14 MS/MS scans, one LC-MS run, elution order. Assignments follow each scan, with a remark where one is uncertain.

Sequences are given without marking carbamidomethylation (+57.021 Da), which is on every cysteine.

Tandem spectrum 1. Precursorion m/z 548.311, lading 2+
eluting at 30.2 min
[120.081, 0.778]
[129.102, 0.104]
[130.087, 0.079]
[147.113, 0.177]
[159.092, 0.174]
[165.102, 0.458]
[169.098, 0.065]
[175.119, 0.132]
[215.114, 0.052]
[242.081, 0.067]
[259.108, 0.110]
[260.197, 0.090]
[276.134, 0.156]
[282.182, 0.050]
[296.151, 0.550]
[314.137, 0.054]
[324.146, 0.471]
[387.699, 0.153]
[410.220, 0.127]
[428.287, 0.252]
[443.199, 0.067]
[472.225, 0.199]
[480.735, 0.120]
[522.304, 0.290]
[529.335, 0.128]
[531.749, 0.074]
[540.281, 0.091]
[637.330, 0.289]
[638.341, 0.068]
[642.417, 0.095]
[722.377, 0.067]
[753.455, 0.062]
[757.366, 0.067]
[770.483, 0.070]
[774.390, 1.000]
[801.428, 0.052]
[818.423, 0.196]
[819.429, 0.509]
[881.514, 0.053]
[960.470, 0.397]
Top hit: NT(-h2o)QQLTPAIK
Match confidence: 0.90
Close rivals: none in contention
PTMs: dehydration on T2; Elemental formula: C48H82N14O15; Calculated monoisotopic mass: 1094.6084 Da; Intensity explained: 16%
Annotated peaks:
147.113 y(1)
260.197 y(2)
428.287 y(4)
529.335 y(5)
642.417 y(6)
770.483 y(7)
129.102 y(1)-H2O
130.087 y(1)-NH3
753.455 y(7)-NH3
881.514 y(8)-NH3
818.423 b(8)-H2O

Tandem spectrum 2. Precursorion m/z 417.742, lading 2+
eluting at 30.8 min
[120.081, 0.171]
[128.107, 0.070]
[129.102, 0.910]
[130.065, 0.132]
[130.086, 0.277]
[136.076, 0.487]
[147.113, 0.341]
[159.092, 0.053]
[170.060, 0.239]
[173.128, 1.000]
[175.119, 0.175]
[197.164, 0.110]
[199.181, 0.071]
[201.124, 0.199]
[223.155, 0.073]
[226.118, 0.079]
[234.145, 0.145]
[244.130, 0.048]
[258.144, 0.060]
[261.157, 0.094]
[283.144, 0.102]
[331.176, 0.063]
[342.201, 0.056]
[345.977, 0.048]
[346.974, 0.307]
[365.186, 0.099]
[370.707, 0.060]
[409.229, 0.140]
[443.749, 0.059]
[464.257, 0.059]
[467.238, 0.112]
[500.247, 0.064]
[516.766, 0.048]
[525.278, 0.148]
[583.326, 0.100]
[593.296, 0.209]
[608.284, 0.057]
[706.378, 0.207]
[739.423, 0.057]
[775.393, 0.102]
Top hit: KIEVMSK
Match confidence: 0.99
Close rivals: none in contention
PTMs: none; Elemental formula: C36H67N9O11S; Calculated monoisotopic mass: 833.4681 Da; Intensity explained: 37%; Taxon: Dicentrarchus labrax
Annotated peaks:
147.113 y(1)
234.145 y(2)
365.186 y(3)
464.257 y(4)
593.296 y(5)
706.378 y(6)
129.102 y(1)-H2O
130.086 y(1)-NH3
583.326 b(5)-H2O
409.229 parent-NH3++
342.201 internal IEV

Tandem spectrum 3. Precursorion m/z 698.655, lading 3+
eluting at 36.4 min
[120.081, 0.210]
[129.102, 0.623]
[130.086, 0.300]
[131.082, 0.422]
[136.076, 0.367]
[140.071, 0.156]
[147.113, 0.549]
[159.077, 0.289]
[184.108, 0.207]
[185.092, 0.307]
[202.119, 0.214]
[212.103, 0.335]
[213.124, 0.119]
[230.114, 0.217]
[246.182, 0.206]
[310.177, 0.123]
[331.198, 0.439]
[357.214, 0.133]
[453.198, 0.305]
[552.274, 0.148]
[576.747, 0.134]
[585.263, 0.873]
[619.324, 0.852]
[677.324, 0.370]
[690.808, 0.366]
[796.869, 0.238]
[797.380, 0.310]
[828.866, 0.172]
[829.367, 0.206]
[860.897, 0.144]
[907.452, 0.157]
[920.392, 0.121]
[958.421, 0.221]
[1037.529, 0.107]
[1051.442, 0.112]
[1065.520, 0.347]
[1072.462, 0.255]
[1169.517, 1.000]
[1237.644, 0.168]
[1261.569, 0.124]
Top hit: RM(ox)DGSVNFYRPW(ox)DQYK
Match confidence: 0.35
Close rivals: none in contention
Annotated peaks:
147.113 y(1)
310.177 y(2)
828.866 b(13)++
129.102 y(1)-H2O
130.086 y(1)-NH3
453.198 b(8)-H2O++
677.324 parent-CH4SO+++
120.081 imm. F
136.076 imm. Y
829.367 b(13)++ isotope

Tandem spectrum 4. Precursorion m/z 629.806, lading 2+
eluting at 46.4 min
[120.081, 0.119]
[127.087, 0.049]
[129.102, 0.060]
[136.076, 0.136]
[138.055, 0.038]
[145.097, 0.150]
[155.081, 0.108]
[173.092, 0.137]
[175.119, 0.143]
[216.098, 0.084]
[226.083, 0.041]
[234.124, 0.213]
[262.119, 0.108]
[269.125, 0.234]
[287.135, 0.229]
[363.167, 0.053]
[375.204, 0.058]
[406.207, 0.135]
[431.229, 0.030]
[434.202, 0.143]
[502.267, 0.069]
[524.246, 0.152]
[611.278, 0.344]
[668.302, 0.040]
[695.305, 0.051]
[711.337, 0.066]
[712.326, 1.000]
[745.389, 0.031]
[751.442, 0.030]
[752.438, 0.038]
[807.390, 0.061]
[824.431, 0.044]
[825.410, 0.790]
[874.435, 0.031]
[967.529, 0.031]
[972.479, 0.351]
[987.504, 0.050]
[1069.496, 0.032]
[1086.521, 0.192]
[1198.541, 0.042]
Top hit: ATNFLTSGYQ(deam)R
Match confidence: 0.95
Close rivals: none in contention
PTMs: deamidation on Q10; Elemental formula: C55H83N15O19; Calculated monoisotopic mass: 1257.5990 Da; Intensity explained: 87%
Annotated peaks:
175.119 y(1)
524.246 y(4)
611.278 y(5)
712.326 y(6)
825.410 y(7)
972.479 y(8)
1086.521 y(9)
173.092 b(2)
287.135 b(3)
434.202 b(4)
695.305 y(6)-NH3
1069.496 y(9)-NH3
155.081 b(2)-H2O
269.125 b(3)-H2O
145.097 a(2)
406.207 a(4)
216.098 internal TN
234.124 internal NF-CO
262.119 internal NF
363.167 internal TNF
375.204 internal NFL
120.081 imm. F
136.076 imm. Y

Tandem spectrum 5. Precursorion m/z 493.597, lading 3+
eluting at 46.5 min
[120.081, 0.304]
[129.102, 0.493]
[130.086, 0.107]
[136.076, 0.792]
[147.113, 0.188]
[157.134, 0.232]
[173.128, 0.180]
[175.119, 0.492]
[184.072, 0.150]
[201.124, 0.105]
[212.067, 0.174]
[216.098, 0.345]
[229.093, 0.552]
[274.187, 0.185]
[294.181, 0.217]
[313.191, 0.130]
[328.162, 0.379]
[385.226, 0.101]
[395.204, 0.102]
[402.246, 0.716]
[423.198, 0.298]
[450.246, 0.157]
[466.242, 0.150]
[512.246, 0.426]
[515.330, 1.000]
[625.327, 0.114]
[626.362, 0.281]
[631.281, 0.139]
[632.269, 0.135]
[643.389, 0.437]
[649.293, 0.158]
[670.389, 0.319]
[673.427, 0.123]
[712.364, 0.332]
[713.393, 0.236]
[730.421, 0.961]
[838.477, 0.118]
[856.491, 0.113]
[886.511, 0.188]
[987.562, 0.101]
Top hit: NNVYTGVSQIQVR at M+1
Match confidence: 0.99
Close rivals: none in contention
PTMs: none; Elemental formula: C63H104N20O21; Calculated monoisotopic mass: 1476.7685 Da; Intensity explained: 62%; Taxon: Dicentrarchus labrax
Annotated peaks:
175.119 y(1)
274.187 y(2)
402.246 y(3)
515.330 y(4)
643.389 y(5)
730.421 y(6)
886.511 y(8)
987.562 y(9)
229.093 b(2)
328.162 b(3)
649.293 b(6)
626.362 y(5)-NH3
713.393 y(6)-NH3
212.067 b(2)-NH3
631.281 b(6)-H2O
632.269 b(6)-NH3
216.098 internal SQ
136.076 imm. Y

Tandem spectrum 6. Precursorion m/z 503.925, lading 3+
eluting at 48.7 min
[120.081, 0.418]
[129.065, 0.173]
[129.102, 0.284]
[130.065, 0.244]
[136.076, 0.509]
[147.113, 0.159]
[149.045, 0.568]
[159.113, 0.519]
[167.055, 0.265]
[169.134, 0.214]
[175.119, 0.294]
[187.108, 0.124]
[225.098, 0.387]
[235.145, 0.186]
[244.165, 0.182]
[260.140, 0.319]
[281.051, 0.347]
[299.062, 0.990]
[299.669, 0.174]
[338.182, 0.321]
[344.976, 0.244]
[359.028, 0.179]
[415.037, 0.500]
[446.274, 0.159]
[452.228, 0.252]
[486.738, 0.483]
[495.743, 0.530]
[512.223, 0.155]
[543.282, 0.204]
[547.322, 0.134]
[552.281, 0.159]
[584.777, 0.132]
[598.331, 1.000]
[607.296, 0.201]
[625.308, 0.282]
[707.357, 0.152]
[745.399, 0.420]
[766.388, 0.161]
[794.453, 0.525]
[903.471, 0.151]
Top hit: T(-h2o)WSHLPVCTSALR
Match confidence: 0.20
Close rivals: TWS(-h2o)HLPVCTSALR 0.15
These differ only in where the modification sits.
Annotated peaks, assuming the first:
175.119 y(1)
446.274 y(4)
547.322 y(5)
707.357 y(6)
903.471 y(8)
607.296 b(5)

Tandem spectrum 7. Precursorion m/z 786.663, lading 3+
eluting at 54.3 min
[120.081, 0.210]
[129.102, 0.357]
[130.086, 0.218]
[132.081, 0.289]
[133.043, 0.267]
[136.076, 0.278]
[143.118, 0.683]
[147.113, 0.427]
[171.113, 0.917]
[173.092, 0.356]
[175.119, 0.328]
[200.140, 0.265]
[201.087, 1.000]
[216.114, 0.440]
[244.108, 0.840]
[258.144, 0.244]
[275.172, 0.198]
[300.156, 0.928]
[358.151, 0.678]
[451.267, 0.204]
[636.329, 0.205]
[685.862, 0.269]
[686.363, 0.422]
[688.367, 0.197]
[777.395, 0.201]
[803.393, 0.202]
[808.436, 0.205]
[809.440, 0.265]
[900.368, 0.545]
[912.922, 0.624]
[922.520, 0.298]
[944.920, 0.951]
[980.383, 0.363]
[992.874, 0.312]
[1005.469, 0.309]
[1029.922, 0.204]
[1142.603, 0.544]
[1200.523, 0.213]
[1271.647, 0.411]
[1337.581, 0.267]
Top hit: VAEVCPDCSSPIAMDNAEVQK plus a calcium ion in place of two protons (+37.947 Da), site not determined
Match confidence: 0.40
Close rivals: none in contention
Annotated peaks:
147.113 y(1)
275.172 y(2)
688.367 y(6)
803.393 y(7)
1005.469 y(9)
900.368 y(16)++
980.383 y(17)++
1029.922 y(18)++
171.113 b(2)
300.156 b(3)
129.102 y(1)-H2O
130.086 y(1)-NH3
258.144 y(2)-NH3
143.118 a(2)
133.043 imm. C(cam)

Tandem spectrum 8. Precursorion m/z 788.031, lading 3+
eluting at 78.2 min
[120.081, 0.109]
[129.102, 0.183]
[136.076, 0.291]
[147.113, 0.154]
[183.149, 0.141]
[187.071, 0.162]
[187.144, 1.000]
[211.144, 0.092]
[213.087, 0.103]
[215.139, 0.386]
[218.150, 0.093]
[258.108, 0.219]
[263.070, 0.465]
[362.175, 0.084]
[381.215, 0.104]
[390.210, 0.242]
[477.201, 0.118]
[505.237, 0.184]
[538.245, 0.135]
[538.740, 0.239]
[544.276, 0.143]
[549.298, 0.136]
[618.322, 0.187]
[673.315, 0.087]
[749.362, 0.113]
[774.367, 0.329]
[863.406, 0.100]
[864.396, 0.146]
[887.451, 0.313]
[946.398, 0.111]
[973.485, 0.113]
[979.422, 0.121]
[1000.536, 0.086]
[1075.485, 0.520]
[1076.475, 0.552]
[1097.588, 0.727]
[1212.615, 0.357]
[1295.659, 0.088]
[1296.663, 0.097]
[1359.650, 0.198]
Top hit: GEALTEETDVQLPDN(deam)MIDGSAR
Match confidence: 0.60
Close rivals: GEALTEETDVQLPDNMIDGSAR at M+1 0.15; GEALTEETDVQ(deam)LPDNMIDGSAR 0.10
Annotated peaks, assuming the first:
390.210 y(4)
505.237 y(5)
618.322 y(6)
749.362 y(7)
864.396 y(8)
979.422 y(9)
1076.475 y(10)
538.740 y(10)++
187.071 b(2)
258.108 b(3)
946.398 b(9)

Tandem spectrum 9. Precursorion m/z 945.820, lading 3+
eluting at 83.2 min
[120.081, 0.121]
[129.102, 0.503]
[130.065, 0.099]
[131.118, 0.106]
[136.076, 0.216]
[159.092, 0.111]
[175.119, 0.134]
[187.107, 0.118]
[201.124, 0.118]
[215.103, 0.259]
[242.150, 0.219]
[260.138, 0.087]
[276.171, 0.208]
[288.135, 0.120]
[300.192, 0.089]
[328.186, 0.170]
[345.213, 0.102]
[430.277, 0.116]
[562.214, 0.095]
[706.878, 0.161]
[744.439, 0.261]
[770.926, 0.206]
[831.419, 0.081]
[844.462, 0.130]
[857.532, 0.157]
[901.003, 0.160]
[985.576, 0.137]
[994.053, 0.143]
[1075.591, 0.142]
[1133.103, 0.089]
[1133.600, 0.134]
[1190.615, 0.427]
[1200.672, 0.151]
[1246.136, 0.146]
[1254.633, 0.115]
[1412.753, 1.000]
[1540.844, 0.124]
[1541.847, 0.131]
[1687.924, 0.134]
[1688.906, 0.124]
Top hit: VDLQN(deam)DYSVIFKPDSQQINTVALAR
Match confidence: 0.95
Close rivals: none in contention
PTMs: deamidation on N5; Elemental formula: C125H199N33O42; Calculated monoisotopic mass: 2834.4450 Da; Intensity explained: 78%; Taxon: Dicentrarchus labrax
Annotated peaks:
175.119 y(1)
430.277 y(4)
744.439 y(7)
985.576 y(9)
1200.672 y(11)
1412.753 y(13)
706.878 y(13)++
1540.844 y(14)
770.926 y(14)++
1687.924 y(15)
844.462 y(15)++
901.003 y(16)++
994.053 y(18)++
1075.591 y(19)++
1133.103 y(20)++
1190.615 y(21)++
1254.633 y(22)++
215.103 b(2)
328.186 b(3)
1246.136 y(22)-NH3++
187.107 a(2)
300.192 a(3)
201.124 internal TV
242.150 internal LQ
276.171 internal FK
120.081 imm. F
136.076 imm. Y
1133.600 y(20)++ isotope
1541.847 y(14) isotope

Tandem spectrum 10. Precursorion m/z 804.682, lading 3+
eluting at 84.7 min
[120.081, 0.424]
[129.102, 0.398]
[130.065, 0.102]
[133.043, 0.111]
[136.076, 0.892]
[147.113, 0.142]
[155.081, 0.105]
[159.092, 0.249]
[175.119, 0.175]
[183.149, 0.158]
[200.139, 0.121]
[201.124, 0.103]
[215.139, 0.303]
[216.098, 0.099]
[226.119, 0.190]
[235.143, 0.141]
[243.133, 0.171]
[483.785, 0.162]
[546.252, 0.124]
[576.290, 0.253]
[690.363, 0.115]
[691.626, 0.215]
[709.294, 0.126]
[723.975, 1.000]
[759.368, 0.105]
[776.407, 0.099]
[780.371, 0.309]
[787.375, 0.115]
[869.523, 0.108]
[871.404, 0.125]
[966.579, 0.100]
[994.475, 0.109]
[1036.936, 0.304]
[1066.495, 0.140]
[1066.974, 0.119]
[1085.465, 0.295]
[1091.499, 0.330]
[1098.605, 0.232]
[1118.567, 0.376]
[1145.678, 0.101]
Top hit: LEPPEAQMECAPGALPEMFTR and a calcium ion in place of two protons (+37.947 Da), position not fixed by the fragments
Match confidence: 0.40
Close rivals: none in contention
Annotated peaks:
175.119 y(1)
780.371 y(6)
1118.567 y(10)
1036.936 y(18)++
691.626 y(18)+++
1085.465 y(19)++
723.975 y(19)+++
243.133 b(2)
215.139 a(2)
226.119 internal APG
120.081 imm. F
133.043 imm. C(cam)

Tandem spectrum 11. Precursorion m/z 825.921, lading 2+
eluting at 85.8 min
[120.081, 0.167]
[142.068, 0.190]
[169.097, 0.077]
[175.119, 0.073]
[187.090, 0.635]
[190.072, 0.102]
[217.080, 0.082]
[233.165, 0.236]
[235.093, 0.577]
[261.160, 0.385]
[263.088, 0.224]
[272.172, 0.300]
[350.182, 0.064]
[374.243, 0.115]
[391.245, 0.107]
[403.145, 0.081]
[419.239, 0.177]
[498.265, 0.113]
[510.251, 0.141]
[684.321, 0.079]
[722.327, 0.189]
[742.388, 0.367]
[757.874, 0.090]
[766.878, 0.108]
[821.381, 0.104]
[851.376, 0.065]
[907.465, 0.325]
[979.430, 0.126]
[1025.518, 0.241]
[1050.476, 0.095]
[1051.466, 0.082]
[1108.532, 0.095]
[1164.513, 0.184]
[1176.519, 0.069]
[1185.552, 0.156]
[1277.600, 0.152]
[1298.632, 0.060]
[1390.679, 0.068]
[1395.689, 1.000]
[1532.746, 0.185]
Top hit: FLILNAQQ(deam)PDGMFR
Match confidence: 0.95
Close rivals: none in contention
PTMs: deamidation on Q8; Elemental formula: C75H115N19O21S; Calculated monoisotopic mass: 1649.8236 Da; Intensity explained: 26%; Taxon: Dicentrarchus labrax
Annotated peaks:
175.119 y(1)
510.251 y(4)
722.327 y(6)
851.376 y(7)
979.430 y(8)
1050.476 y(9)
1164.513 y(10)
1277.600 y(11)
1390.679 y(12)
261.160 b(2)
374.243 b(3)
233.165 a(2)
120.081 imm. F

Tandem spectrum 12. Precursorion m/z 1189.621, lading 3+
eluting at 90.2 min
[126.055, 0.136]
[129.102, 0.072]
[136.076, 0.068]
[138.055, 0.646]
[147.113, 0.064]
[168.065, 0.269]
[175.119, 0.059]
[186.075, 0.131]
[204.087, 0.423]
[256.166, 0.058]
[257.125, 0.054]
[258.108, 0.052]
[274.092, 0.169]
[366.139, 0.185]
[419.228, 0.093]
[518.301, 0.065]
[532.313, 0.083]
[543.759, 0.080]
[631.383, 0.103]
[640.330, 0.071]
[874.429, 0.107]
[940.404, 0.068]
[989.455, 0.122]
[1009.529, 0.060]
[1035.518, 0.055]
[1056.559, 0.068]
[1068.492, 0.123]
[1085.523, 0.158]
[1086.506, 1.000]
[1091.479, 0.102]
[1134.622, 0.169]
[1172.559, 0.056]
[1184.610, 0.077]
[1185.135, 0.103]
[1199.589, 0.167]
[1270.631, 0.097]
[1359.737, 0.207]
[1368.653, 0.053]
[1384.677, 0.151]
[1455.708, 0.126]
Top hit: IAAYLVLM(ox)KDPQPTELAQLANALPN(deam)EQDQQVK
Match confidence: 0.80
Close rivals: none in contention
Annotated peaks:
147.113 y(1)
874.429 y(7)
989.455 y(8)
1086.506 y(9)
543.759 y(9)++
1199.589 y(10)
1270.631 y(11)
1384.677 y(12)
1455.708 y(13)
256.166 b(3)
419.228 b(4)
532.313 b(5)
631.383 b(6)
1134.622 b(10)
1359.737 b(12)
129.102 y(1)-H2O
1068.492 y(9)-H2O
257.125 internal QQ
258.108 internal EQ
640.330 internal PTELAQ
136.076 imm. Y

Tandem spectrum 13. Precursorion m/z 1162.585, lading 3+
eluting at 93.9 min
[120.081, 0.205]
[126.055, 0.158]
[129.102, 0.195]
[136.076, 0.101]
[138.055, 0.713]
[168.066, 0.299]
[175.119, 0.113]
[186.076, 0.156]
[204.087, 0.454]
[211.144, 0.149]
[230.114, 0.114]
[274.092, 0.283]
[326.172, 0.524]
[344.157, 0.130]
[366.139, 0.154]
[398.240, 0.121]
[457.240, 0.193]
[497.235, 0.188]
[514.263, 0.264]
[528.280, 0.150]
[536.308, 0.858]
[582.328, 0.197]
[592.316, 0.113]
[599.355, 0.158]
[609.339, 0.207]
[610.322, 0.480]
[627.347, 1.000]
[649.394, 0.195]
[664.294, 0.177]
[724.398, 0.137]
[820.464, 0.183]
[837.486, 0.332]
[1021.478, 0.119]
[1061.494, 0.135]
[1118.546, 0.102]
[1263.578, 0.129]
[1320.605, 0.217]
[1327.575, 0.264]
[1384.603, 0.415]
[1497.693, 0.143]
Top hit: LPYQEGVSM(ox)LIVLPNKGMDYTVIDDEISAEK at M+2
Match confidence: 0.35
Close rivals: LPYQEGVSMLIVLPNKGM(ox)DYTVIDDEISAEK at M+2 0.10
These differ only in where the modification sits.
Annotated peaks, assuming the first:
1118.546 y(10)
1497.693 y(13)
211.144 b(2)
1021.478 b(9)
129.102 y(1)-H2O
136.076 imm. Y

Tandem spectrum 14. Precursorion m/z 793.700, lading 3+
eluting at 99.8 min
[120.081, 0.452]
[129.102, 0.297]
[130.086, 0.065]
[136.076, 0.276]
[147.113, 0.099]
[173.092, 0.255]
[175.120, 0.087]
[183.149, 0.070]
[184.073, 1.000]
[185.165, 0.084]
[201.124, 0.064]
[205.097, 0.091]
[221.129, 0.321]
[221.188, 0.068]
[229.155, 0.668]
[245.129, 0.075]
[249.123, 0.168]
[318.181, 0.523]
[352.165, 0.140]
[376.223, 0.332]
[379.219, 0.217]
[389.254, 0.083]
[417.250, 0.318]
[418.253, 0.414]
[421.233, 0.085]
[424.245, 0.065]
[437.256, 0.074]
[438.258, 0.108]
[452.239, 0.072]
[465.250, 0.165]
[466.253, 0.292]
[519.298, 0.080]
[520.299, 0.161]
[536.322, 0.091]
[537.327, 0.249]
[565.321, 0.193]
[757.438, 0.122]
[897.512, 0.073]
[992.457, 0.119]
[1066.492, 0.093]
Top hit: unassigned

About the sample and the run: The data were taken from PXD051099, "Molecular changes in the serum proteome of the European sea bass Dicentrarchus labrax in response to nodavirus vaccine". The sample originates from Dicentrarchus labrax. Sample conditions: material: blood serum. Digestion was done with trypsin. The spectra were recorded on Orbitrap Exploris 480.